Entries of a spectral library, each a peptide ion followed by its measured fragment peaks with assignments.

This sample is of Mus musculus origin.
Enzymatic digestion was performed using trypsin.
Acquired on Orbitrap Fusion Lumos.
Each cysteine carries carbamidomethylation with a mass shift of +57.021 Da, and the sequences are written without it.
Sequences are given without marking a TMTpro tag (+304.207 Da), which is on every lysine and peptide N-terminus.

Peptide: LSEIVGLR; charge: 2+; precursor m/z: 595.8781
102.055	0.03 (immonium E)
110.072	0.11
112.087	0.04 (immonium R-17)
116.071	0.04
120.070	0.01
120.081	0.28
136.076	0.05
143.119	0.05
156.114	0.02
158.093	0.10 (y1-17)
159.093	0.02
171.113	0.02
175.120	0.34 (y1)
201.124	0.02
217.083	0.03
230.171	0.07
235.187	0.01
252.145	0.02
262.179	0.01
263.183	0.02
271.178	0.03 (y2-17)
287.188	0.02
288.204	0.02 (y2)
290.172	0.01
291.175	0.02
292.178	0.02
305.216	0.08 (whole tag)
312.155	0.02 (internal SEI-18)
323.225	0.03
328.200	0.07 (y3-17)
330.168	0.06 (internal SEI)
345.227	0.04 (y3)
376.291	0.02
388.290	0.02
390.304	0.03 (a1)
404.286	0.06
405.214	0.01
408.261	0.02
418.300	0.08 (b1)
427.270	0.05 (y4-17)
429.236	0.01 (internal SEIV)
444.293	0.04 (y4)
451.265	0.03
451.332	0.01
461.241	0.02
468.296	0.05
470.247	0.02
479.260	0.02
480.255	0.01
501.328	0.01
505.334	0.04 (b2)
533.324	0.04
540.354	0.01 (y5-17)
551.283	0.07
557.379	0.14 (y5)
557.868	0.01
563.342	0.02
564.346	0.03
574.325	0.02
578.327	0.01
586.875	0.01 (precursor-18^2)
592.341	0.03
599.294	0.01
606.383	0.03 (a3)
616.359	0.02 (b3-18)
634.376	0.28 (b3)
645.391	0.01
648.356	0.05
663.414	0.01
686.426	0.02 (y6)
691.411	0.02
698.368	0.02
713.348	0.01
714.351	0.05
719.464	0.04 (a4)
729.434	0.01
747.460	0.19 (b4)
748.451	0.01
762.397	0.06
773.454	0.10 (y7)
813.394	0.02
846.523	0.06 (b5)
886.542	0.03
903.551	0.09 (b6)
943.564	0.04
944.583	0.01
958.587	0.02
961.584	0.09
1000.598	0.02
1011.601	0.01
1012.588	0.03
1016.602	0.04
1017.608	0.12
1018.605	0.19
1029.612	0.32
1034.625	0.56
1035.628	1.00
1057.607	0.02
1062.613	0.04
1063.627	0.05
Posterior probability: 99%

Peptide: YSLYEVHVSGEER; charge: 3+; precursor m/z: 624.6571
101.072	0.06
102.056	0.14 (immonium E)
110.072	1.00 (immonium H)
113.949	0.05
115.087	0.09
120.081	0.09
124.189	0.05
136.076	0.38 (immonium Y)
156.056	0.06
158.094	0.08 (y1-17)
175.119	0.27 (y1)
209.141	0.12 (internal VH-28)
226.119	0.10
230.172	0.14
237.136	0.10 (internal VH)
278.770	0.05
288.203	0.09
304.163	0.15 (y2)
305.216	0.13 (whole tag)
323.229	0.15
328.707	0.06
337.075	0.05
342.705	0.09
377.627	0.06
418.303	0.07
434.258	0.13
441.261	0.07
451.320	0.25
468.282	0.11 (b1)
547.348	0.07
555.313	0.18 (b2)
577.260	0.27 (y5)
606.338	0.06
640.410	0.06 (a3)
649.426	0.11
650.398	0.06
668.398	0.23 (b3)
676.331	0.27 (y6)
684.401	0.12
736.448	0.07
813.389	0.13 (y7)
831.442	0.11
902.470	0.06
960.494	0.29
1091.619	0.07
1092.596	0.18
Posterior probability: 99%